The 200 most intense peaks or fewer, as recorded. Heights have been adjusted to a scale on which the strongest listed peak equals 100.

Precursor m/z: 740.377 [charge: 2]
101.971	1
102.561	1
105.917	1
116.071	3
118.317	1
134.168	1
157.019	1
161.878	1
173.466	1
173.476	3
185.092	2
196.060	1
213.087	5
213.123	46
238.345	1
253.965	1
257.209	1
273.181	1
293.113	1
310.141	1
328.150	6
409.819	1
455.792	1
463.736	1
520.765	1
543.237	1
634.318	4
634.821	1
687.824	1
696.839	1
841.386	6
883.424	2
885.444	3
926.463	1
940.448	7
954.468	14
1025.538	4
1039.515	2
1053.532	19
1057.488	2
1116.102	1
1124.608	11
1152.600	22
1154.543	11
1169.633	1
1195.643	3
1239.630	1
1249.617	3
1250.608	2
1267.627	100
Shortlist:
1. IPGDRESQAVVDPP (prob. 90%)
PTMs: none | Explained intensity: 83% | Backbone bonds with an ion: 6 of 13 | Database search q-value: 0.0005 | Species: Homo sapiens
Marked peaks: 116.071: y1 | 213.123: y2 | 328.150: y3 | 883.424: b8 | 954.468: b9 | 1053.532: b10 | 1152.600: b11 | 1267.627: b12 | 634.318: b12^2 | 310.141: y3-H2O | 1249.617: b12-H2O | 926.463: a9 | 1025.538: a10 | 1124.608: a11 | 1239.630: a12 | 185.092: int DP-CO | 213.087: int DP | 634.821: b12^2 isotope

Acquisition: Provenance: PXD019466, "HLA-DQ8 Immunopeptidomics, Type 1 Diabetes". organism=Homo sapiens. Sample details: material: B lymphoblastoid cells (EBV-transformed), HLA-DQ8 immunopurified peptides; extract: anti-HLA-DQ immunoaffinity, acid elution. The experiment did not involve protease digestion of the sample. Spectrometer: Orbitrap Fusion.